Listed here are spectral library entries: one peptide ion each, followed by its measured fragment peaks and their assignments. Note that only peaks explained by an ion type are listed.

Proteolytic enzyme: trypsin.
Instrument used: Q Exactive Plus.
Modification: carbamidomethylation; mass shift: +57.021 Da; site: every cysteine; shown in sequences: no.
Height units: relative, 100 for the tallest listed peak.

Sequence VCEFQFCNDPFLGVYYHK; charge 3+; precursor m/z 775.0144
2223.957=5 <y17> | 1934.883=7 <y15> | 1770.790=8 <y14-NH3> | 1512.689=8 <y12> | 1352.671=6 <y11> | 1238.619=11 <y10>
1200.438=13 <b9> | 1123.592=100 <y9> | 1032.462=4 <y16^2> | 1026.538=14 <y8> | 879.470=40 <y7> | 830.375=4 <y13^2>
811.342=5 <b6> | 766.387=57 <y6> | 709.368=7 <y5> | 664.273=12 <b5> | 610.297=23 <y4> | 565.206=10 <int. CEFQ>
537.171=13 <int. FCND> | 536.216=6 <b4> | 447.234=11 <y3> | 437.147=8 <int. CEF> | 405.176=6 <int. EFQ> | 390.106=12 <int. CND>
389.148=19 <b3> | 387.166=7 <int. EFQ-H2O> | 308.106=6 <int. FC> | 290.079=12 <int. CE> | 284.171=14 <y2> | 276.133=8 <int. FQ>
266.161=6 <y2-H2O> | 260.106=24 <b2> | 245.128=7 <int. PF> | 232.111=7 <a2> | 217.133=12 <int. PF-CO>
P(correct): 99%

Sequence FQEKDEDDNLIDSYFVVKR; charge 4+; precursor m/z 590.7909
1353.744=4 <y11> | 1336.728=3 <y11-NH3> | 1239.709=10 <y10> | 1234.520=5 <b10> | 1217.498=2 <b10-NH3> | 1206.519=3 <a10>
1126.624=59 <y9> | 1121.438=25 <b9> | 1104.416=15 <b9-NH3> | 1013.541=100 <y8> | 1007.395=16 <b8> | 995.531=4 <y8-H2O>
989.381=3 <b8-H2O> | 898.514=47 <y7> | 892.366=7 <b7> | 811.480=20 <y6> | 777.340=3 <b6> | 648.418=50 <y5>
617.766=3 <b10^2> | 554.810=3 <y9-H2O^2> | 501.351=26 <y4> | 402.282=16 <y3> | 316.149=3 <int. IDS> | 303.214=6 <y2>
276.134=12 <b2> | 259.108=5 <b2-NH3> | 229.119=5 <int. ID> | 228.134=2 <int. NL> | 201.124=4 <int. ID-CO> | 200.140=3 <int. NL-CO>
175.119=10 <y1>
P(correct): 99%

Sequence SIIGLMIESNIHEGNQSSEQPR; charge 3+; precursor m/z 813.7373
2239.059=43 <y20> | 2222.054=5 <y20-NH3> | 2125.985=100 <y19> | 2108.972=18 <y19-NH3> | 1955.882=98 <y17> | 1937.875=7 <y17-H2O>
1824.840=75 <y16> | 1711.756=51 <y15> | 1582.715=38 <y14> | 1495.697=10 <y13> | 1381.650=3 <y12> | 1268.558=51 <y11>
1131.502=26 <y10> | 1034.997=9 <y18^2> | 1002.459=23 <y9> | 945.427=3 <y8> | 847.884=7 <y15-H2O^2 13C> | 847.376=4 <y15-H2O^2>
703.336=8 <y6> | 691.321=3 <y12^2> | 597.338=3 <b6-H2O> | 484.312=8 <b5> | 466.302=8 <b5-H2O> | 456.316=5 <a5>
415.235=4 <int. IGLM> | 400.229=5 <y3> | 371.229=13 <b4> | 353.218=14 <b4-H2O> | 314.208=4 <b3> | 302.152=4 <int. GLM>
284.197=7 <int. IIG> | 272.171=6 <y2> | 245.131=3 <int. LM> | 217.137=4 <int. LM-CO> | 201.123=30 <b2> | 173.128=38 <a2>
171.113=3 <int. IG>
P(correct): 99%

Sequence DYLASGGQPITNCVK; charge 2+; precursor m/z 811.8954
1231.608=42 <y12> | 1160.570=56 <y11> | 1073.530=32 <y10> | 1016.509=8 <y9> | 942.475=8 <y8-NH3> | 831.438=100 <y7>
621.299=26 <y5> | 586.260=6 <int. PITNC> | 520.254=8 <y4> | 463.216=9 <b4> | 392.180=47 <b3> | 279.097=73 <b2>
251.102=32 <a2> | 147.112=5 <y1> | 136.075=22 <imm Y> | 129.102=5 <y1-H2O>
P(correct): 99%

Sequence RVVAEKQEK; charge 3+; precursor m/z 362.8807
793.467=19 <b7-H2O> | 732.390=9 <y6> | 683.418=14 <b6> | 661.348=8 <y5> | 555.324=40 <b5> | 532.309=21 <y4>
527.328=9 <a5> | 470.765=8 <b8^2> | 426.282=69 <b4> | 387.189=24 <y3-NH3> | 386.204=19 <y3-H2O> | 355.246=56 <b3>
327.250=11 <a3> | 266.662=10 <y4^2> | 258.145=22 <y2-H2O> | 256.177=43 <b2> | 239.151=8 <b2-NH3> | 147.113=33 <y1>
130.087=28 <y1-NH3> | 129.103=100 <y1-H2O> | 112.087=9 <imm R-NH3> | 102.055=46 <imm E> | 101.071=23 <imm Q> | 84.081=99 <imm K-NH3>
84.045=25 <imm E-H2O>
P(correct): 99%